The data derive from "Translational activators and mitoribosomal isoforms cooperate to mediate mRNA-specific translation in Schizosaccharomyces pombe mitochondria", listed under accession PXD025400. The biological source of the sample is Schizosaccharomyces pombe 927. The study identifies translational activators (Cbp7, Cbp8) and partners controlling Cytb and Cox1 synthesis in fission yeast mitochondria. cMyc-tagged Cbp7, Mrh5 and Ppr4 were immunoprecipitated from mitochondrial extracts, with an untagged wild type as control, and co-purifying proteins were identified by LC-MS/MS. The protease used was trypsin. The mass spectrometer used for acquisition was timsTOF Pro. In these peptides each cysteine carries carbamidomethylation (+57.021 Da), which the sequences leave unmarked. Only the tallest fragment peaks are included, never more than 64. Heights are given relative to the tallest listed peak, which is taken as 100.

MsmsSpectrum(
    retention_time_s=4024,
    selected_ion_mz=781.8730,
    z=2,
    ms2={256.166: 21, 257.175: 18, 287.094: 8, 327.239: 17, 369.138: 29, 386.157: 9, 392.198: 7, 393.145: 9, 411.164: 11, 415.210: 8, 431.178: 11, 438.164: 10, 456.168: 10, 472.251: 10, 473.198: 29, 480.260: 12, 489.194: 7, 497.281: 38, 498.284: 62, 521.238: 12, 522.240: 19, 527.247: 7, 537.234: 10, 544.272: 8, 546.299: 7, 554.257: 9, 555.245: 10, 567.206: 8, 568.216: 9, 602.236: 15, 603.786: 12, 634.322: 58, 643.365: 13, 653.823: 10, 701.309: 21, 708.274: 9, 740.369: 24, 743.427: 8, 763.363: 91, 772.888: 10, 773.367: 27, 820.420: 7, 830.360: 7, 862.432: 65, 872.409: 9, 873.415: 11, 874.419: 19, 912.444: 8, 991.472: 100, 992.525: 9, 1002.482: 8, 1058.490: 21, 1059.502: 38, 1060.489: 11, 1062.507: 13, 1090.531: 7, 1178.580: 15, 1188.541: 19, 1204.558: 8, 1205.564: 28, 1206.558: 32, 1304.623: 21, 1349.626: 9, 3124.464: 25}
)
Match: VNGDSVEVEIENMK
How sure: 98%
Other candidates: nothing close
Modifications: none
Molecular formula: C64H107N17O26S
Theoretical neutral mass: 1561.7294 Da
Explained intensity: 38%
From protein: Dihydrolipoyl dehydrogenase, mitochondrial (dld1, O00087)
Species: Schizosaccharomyces pombe
Order not shown by the fragments: V1-N2, G3-S5, N12-K14
Peak assignments:
* 369.138 = b4-NH3
* 392.198 = y3
* 431.178 = int DSVE
* 456.168 = b5-NH3
* 473.198 = b5
* 521.238 = y4
* 554.257 = b6-H2O
* 555.245 = b6-NH3
* 634.322 = y5
* 701.309 = b7
* 763.363 = y6
* 862.432 = y7
* 991.472 = y8
* 1349.626 = y12